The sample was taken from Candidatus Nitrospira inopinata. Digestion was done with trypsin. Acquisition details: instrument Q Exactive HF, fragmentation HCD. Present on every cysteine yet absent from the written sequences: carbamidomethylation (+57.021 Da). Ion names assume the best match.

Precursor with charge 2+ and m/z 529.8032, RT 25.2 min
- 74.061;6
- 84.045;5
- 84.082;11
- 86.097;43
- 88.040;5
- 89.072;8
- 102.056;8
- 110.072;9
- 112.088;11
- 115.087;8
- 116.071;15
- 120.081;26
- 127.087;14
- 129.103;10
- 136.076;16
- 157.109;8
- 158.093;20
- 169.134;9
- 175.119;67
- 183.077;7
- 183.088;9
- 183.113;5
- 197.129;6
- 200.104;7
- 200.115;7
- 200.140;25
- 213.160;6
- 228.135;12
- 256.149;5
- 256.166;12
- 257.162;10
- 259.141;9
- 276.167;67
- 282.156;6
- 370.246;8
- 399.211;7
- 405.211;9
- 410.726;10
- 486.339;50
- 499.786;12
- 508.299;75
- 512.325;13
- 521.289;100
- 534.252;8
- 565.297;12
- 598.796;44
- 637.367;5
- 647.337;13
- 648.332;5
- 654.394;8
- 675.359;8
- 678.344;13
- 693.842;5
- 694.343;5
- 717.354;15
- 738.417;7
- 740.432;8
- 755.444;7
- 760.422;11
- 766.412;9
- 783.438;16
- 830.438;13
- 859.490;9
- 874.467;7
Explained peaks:
Imm-T: 74.061
Imm-E-H2O: 84.045
Imm-L/I: 86.097
Imm-E: 102.056
Imm-R-NH3: 112.088
y1-H2O: 157.109
y1-NH3: 158.093
y1: 175.119
b1: 200.115
VL internal: 213.160
y2-NH3: 259.141
y2: 276.167
b2-NH3: 282.156
y3: 405.211
p-NH3²⁺: 521.289
y4: 534.252
b5-NH3: 637.367
y5: 647.337
b5: 654.394
a6: 755.444
y6: 760.422
b6-NH3: 766.412
b6: 783.438
y7: 859.490
Best hit: [Carbamyl]-RVLLEETR
ID confidence: probable, 90%
Formula: C44H79N15O15
Theoretical neutral mass: 1057.5880 Da
Cleavages seen: 7 of 7
Protein: Small ribosomal subunit protein bS1 (rpsA, A0A0S4KVA0)
Protein positions: 179-186